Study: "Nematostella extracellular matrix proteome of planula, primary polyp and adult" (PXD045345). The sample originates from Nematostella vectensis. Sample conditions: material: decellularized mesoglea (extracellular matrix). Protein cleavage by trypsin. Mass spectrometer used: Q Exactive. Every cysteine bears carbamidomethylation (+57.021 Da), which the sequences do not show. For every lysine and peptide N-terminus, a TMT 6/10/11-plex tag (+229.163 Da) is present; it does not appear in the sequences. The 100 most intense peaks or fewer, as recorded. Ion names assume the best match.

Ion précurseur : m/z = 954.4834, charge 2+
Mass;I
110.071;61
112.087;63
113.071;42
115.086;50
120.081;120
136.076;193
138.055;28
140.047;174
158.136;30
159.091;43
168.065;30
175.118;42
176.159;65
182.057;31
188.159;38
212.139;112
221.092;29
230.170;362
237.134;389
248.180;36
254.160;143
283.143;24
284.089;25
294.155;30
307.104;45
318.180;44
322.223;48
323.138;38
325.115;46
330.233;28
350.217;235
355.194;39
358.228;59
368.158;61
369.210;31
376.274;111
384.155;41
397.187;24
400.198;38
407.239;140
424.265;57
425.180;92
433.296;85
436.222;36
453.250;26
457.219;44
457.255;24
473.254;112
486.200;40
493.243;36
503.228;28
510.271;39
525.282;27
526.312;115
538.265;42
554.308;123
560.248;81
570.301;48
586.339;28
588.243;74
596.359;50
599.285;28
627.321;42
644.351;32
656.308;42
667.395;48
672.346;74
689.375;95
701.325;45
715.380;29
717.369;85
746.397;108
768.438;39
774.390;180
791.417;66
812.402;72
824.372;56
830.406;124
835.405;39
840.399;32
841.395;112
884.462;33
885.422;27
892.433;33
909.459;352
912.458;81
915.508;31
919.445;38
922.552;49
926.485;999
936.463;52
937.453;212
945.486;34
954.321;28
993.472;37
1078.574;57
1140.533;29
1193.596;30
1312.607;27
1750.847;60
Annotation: 230.170 (tag ion) | 136.076 (Y immonium) | 830.406 (b5+) | 120.081 (F immonium) | 473.254 (b2+) | 376.274 (y1+) | 433.296 (y2+) | 812.402 (b5-H2O+) | 358.228 (b1+) | 1078.574 (y7+) | 596.359 (y3+) | 667.395 (y4+) | 768.438 (y5+) | 993.472 (b6+) | 945.486 (p-H2O++) | 915.508 (y6+) | 1193.596 (y8+) | 715.380 (b4+) | 1140.533 (b7+) | 586.339 (b3+) | 330.233 (a1+)
Candidate sequences:
  QDLEDYFTAYGK: 90%
Mods: only the fixed ones; Elemental formula: C82[13C]8H132N16[15N]2O27; Theoretical neutral mass: 1906.9718 Da; Intensity explained: 21%; Bond coverage: 11 of 11; Taxon: Nematostella vectensis; Order not shown by the fragments: none